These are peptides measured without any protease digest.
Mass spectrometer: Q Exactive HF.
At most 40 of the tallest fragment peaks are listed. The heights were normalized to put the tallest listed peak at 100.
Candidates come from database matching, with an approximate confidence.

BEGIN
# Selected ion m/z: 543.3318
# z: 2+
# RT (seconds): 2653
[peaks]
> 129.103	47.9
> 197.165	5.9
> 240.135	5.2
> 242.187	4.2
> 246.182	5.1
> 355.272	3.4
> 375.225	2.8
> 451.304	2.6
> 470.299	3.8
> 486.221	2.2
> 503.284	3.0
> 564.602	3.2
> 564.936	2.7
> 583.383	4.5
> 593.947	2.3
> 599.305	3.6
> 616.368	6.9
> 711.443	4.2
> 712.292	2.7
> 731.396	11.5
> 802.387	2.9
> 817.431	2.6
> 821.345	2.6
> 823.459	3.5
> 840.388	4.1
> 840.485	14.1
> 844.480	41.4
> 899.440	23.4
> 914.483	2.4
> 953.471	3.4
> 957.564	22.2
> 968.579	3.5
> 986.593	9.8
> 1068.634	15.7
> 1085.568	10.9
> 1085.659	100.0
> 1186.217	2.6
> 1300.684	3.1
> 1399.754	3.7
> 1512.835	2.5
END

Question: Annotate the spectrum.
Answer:
246.18,y2+
375.23,y3+
503.28,y4+
616.37,y5+
731.40,y6+
844.48,y7+
957.56,y8+
242.19,b2+
355.27,b3+
470.30,b4+
583.38,b5+
711.44,b6+
840.49,b7+
968.58,b8+
823.46,b7-NH3+
1085.66,p+
486.22,int DIQE

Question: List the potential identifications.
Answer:
1) KIIDIQEKV [99%]

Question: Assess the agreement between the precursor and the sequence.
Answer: That is an error of -0.2 ppm, since the calculated m/z is 543.3319.

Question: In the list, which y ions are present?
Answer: y2, y3, y4, y5, y6, y7 and y8.

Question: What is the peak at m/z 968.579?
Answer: At m/z 968.579: b8+, corresponding to the first 8 residues (KIIDIQEK), charge 1+.